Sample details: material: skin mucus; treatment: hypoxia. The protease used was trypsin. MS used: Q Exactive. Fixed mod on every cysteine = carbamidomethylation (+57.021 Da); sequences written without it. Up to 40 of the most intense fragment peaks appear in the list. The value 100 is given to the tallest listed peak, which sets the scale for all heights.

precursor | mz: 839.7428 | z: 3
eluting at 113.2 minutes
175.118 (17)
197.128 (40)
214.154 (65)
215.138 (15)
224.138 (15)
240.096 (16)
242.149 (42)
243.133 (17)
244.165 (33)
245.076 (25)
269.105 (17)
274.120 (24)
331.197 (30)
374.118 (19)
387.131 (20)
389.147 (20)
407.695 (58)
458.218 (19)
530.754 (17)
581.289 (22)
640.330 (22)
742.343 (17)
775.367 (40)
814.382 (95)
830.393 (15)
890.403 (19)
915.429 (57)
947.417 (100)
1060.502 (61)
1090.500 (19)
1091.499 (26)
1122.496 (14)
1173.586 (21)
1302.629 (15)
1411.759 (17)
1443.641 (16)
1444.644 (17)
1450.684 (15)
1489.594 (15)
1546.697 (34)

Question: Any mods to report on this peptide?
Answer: Yes, as follows: oxidation on M6.

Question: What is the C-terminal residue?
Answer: K = lysine.

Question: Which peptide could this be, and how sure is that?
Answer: QIIEQM[+15.9949]VIDEELLGDGHSYSPK
Confidence in the match: confident

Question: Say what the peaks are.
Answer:
y2: 244.17
y3: 331.20
y5: 581.29
y7: 775.37
y8: 890.40
y9: 947.42
y10: 1060.50
y10^2: 530.75
y11: 1173.59
y12: 1302.63
y14: 1546.70
y15^2: 830.39
b2: 242.15
b2-H2O: 224.14
b6-NH3: 742.34
a2: 214.15
internal IE-CO: 215.14
internal IE: 243.13
internal DE: 245.08
internal DEE: 374.12

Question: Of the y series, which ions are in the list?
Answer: y2, y3, y5, y7, y8, y9, y10, y11, y12, y14 and y15.

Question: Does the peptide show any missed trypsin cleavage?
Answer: It has none.